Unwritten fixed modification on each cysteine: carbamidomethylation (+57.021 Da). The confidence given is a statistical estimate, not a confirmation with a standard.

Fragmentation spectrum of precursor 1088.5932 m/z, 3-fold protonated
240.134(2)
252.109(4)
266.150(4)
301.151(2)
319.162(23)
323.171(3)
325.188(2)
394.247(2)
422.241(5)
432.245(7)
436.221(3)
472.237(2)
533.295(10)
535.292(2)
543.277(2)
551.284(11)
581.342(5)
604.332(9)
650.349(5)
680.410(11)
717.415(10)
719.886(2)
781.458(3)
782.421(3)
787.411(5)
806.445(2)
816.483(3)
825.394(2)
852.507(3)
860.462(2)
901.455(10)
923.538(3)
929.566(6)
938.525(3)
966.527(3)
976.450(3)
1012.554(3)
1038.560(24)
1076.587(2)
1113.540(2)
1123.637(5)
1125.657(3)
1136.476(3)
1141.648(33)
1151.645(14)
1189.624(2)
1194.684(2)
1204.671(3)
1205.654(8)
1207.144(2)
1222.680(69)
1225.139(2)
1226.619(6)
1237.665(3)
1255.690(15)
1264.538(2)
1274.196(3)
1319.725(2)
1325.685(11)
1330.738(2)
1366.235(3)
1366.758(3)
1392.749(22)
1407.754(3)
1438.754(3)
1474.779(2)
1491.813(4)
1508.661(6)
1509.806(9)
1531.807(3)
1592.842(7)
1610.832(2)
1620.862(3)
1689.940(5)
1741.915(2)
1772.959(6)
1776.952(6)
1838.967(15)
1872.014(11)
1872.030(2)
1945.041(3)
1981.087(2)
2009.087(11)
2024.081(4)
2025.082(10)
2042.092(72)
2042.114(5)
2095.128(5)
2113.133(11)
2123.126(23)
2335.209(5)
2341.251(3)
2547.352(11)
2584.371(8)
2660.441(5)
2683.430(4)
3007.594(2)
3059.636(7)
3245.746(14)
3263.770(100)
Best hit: KQGPGLVTAADIAPPAGVEVHNPDLVLATLN[Deamidated]GK 90%
PTMs: deamidation on N31
Chemical formula: C145H239N39O46
Cleavages seen: 23 of 32
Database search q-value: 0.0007
Species: Streptomyces rimosus
Neutral mass: 3262.758 Da
Residues whose order the peaks leave open: K1-Q2, G3-L6, P15-A16, P23-D24, N31-K33
Identified fragments:
* 240.134 = b2-NH3
* 252.109 = int HN
* 266.150 = int APP
* 301.151 = y3-H2O
* 319.162 = y3
* 323.171 = int PPAG
* 325.188 = int GPGL
* 422.241 = int PPAGV
* 432.245 = y4
* 533.295 = y5
* 551.284 = int PPAGVE
* 581.342 = b6
* 604.332 = y6
* 680.410 = b7
* 717.415 = y7
* 781.458 = b8
* 816.483 = y8
* 860.462 = y16^2
* 923.538 = b10
* 929.566 = y9
* 1012.554 = y20-H2O^2
* 1038.560 = b11
* 1123.637 = y11-H2O
* 1141.648 = y11
* 1151.645 = b12
* 1194.684 = a13
* 1204.671 = b13-H2O
* 1205.654 = b13-NH3
* 1222.680 = b13
* 1255.690 = y12
* 1274.196 = b26^2
* 1319.725 = b14
* 1330.738 = b27^2
* 1366.235 = b28^2
* 1392.749 = y13
* 1407.754 = b29-H2O^2
* 1474.779 = y14-NH3
* 1491.813 = y14
* 1620.862 = y15
* 1772.959 = b19
* 1776.952 = y17
* 1872.030 = b20
* 1945.041 = y19
* 1981.087 = a21
* 2009.087 = b21
* 2024.081 = y20-H2O
* 2025.082 = y20-NH3
* 2042.092 = y20
* 2095.128 = y21-H2O
* 2113.133 = y21
* 2123.126 = b22
* 2335.209 = b24
* 2341.251 = y23
* 2547.352 = b26
* 2584.371 = y26
* 2660.441 = b27
* 2683.430 = y27
* 3007.594 = y31
* 3263.770 = parent

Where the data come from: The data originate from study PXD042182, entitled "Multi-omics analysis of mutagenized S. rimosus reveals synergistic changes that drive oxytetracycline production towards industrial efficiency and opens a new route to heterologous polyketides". Material from Streptomyces rimosus subsp. rimosus was analysed. Sample details: material: cells. Proteins were digested with trypsin. Spectrometer: Q Exactive HF. Charge deconvolution was applied to those fragments whose charge was readable.